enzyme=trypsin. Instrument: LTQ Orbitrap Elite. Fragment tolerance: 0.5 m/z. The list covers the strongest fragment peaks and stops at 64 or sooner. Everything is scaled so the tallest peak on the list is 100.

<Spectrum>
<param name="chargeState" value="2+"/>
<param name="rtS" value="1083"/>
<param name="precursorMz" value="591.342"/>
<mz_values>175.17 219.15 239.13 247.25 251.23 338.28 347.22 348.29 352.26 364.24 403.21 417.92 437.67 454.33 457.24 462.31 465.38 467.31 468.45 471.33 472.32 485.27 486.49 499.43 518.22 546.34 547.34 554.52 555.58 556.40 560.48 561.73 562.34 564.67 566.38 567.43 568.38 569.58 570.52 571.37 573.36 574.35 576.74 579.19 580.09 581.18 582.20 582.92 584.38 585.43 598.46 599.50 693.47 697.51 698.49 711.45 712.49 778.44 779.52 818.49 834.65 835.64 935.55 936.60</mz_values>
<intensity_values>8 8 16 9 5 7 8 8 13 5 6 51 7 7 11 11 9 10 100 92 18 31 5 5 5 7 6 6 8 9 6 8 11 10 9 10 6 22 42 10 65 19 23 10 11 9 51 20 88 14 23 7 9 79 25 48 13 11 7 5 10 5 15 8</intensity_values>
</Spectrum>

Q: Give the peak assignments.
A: y(1) (175.17); a(2) (219.15); b(2) (247.25); y(7)^2 (417.92); y(4)-17 (454.33); a(4) (457.24); b(4)-18 (467.31); y(8)^2 (468.45); y(4) (471.33); y(4) iso1 (472.32); b(4) (485.27); y(5)-18 (566.38); prec-18^2 (582.20); y(5) (584.38); y(5) iso1 (585.43); b(5) (598.46); b(5) iso1 (599.50); b(6)-18 (693.47); y(6) (697.51); y(6) iso1 (698.49); b(6) (711.45); b(6) iso1 (712.49); y(7) (834.65); y(7) iso1 (835.64); y(8) (935.55); y(8) iso1 (936.60)

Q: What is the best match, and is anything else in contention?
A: FVTHILPAQR
ID confidence: almost certain, 99%
Runners-up: none found

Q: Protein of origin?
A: GTP-binding protein, putative (Tb09.211.0810, Q38E75), residues 149 to 158.